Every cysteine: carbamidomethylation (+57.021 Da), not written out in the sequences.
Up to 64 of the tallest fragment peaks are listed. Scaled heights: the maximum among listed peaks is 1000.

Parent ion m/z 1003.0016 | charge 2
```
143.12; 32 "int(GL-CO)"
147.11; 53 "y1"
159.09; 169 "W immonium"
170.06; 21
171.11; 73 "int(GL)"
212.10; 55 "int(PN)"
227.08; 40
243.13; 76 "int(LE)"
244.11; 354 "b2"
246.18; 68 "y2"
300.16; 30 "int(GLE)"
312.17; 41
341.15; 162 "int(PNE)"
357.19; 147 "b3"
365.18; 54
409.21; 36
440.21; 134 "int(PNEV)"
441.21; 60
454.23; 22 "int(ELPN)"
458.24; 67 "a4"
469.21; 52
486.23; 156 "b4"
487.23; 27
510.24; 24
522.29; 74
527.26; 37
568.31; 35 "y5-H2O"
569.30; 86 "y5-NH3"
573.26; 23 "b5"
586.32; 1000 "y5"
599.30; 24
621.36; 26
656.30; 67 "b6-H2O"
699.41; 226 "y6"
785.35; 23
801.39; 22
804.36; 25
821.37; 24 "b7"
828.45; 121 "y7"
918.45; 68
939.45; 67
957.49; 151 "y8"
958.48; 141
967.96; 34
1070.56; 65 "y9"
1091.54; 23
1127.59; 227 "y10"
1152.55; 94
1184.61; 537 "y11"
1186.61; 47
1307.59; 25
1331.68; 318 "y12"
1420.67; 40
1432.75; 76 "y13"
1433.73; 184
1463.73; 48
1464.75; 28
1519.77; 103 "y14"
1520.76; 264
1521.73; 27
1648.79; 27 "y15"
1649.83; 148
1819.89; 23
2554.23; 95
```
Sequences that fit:
1. WGLESTFGGIEELPNEVK - high
Mods: none
Matched intensity: 71%
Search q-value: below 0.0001
Protein's organism: Sordaria macrospora
Neutral mass: 2003.989 Da
Stretches of unproven order: W1-G2, P14-E16

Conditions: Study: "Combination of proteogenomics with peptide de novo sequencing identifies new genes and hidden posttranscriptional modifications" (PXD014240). Taxon: Sordaria macrospora. Protease: trypsin.